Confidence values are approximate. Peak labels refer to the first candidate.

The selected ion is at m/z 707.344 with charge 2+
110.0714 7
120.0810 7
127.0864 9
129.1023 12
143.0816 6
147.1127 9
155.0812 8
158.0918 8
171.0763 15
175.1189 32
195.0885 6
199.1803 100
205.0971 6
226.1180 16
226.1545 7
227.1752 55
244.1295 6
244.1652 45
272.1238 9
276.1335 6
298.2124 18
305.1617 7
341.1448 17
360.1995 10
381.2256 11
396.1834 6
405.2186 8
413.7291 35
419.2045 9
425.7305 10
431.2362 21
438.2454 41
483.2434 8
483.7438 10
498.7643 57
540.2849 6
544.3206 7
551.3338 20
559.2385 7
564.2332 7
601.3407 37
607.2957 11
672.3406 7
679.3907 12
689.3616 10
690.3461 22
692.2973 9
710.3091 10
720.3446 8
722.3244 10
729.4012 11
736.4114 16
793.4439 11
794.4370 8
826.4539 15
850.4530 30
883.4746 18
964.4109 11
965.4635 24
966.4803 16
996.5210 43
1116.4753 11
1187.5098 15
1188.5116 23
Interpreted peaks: 147.1127 [y1], 244.1652 [y2], 381.2256 [y3], 438.2454 [y4], 551.3338 [y5], 679.3907 [y7], 736.4114 [y8], 850.4530 [y10], 425.7305 [y10 2+], 483.2434 [y11 2+], 1116.4753 [y12], 1187.5098 [y13], 227.1752 [b2], 298.2124 [b3], 564.2332 [b5], 129.1023 [y1-H2O], 226.1545 [y2-H2O], 360.1995 [y8-NH3 2+], 199.1803 [a2], 195.0885 [internal-GH], 110.0714 [imm H]
Best candidate: IIAC(triox)DGGGGALGHPK (very likely)
Mods: trioxidation on C4
Monoisotopic mass: 1412.6718 Da
Share of listed intensity explained: 42%
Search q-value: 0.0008
Species: Mus musculus
Measured neutral mass: 1412.673 Da
Residues whose order the peaks leave open: G9-A10

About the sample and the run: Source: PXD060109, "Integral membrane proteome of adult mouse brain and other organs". The sample originates from Mus musculus. Experimental condition: genotype: wild type; material: bladder; extract: integral membrane fraction (carbonate-extracted); time: adult. Enzymatic digestion was performed using trypsin.